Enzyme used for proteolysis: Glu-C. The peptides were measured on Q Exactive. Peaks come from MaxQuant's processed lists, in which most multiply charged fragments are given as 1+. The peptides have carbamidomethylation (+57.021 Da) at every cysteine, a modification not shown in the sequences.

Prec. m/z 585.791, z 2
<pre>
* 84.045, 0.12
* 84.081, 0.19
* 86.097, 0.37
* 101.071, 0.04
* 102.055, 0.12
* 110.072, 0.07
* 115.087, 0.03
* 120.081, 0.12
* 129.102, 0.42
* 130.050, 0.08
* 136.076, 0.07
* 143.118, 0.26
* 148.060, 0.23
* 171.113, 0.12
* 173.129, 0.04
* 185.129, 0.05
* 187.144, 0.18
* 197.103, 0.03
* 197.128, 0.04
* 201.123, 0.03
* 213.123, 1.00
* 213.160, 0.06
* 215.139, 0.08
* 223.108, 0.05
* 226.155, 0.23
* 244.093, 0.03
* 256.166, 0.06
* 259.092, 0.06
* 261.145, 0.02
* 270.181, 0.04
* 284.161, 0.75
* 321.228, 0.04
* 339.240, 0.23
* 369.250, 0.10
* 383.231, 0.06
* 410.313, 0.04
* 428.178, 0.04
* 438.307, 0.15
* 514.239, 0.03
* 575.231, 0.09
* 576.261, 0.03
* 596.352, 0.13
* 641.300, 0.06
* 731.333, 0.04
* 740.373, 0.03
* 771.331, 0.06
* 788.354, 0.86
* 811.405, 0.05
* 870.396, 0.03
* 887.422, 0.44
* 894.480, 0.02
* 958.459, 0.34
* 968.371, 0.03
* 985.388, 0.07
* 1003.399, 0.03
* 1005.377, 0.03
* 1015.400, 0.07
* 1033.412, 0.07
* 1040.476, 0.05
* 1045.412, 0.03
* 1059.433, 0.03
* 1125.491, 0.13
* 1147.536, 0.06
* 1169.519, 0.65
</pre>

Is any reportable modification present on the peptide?
Yes, the following: acetylation on the N-terminus.

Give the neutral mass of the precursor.
The expression (m/z − 1.00728) × 2 evaluates to 1169.567 Da.

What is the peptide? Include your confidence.
(ac)-AVAVGRPSNEE 99%

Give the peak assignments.
| m/z | ion |
|---|---|
| 84.045 | E-18 immonium |
| 102.055 | E immonium |
| 130.050 | y1-18 |
| 143.118 | internal VA-28 |
| 148.060 | y1 |
| 171.113 | internal VA |
| 185.129 | a2 |
| 213.123 | b2 |
| 244.093 | internal NE |
| 256.166 | a3 |
| 259.092 | y2-18 |
| 270.181 | internal VAV |
| 284.161 | b3 |
| 383.231 | b4 |
| 428.178 | internal PSNE |
| 575.231 | y5 |
| 596.352 | b6 |
| 731.333 | y6 |
| 771.331 | y7-17 |
| 788.354 | y7 |
| 870.396 | y8-17 |
| 887.422 | y8 |
| 894.480 | b9 |
| 958.459 | y9 |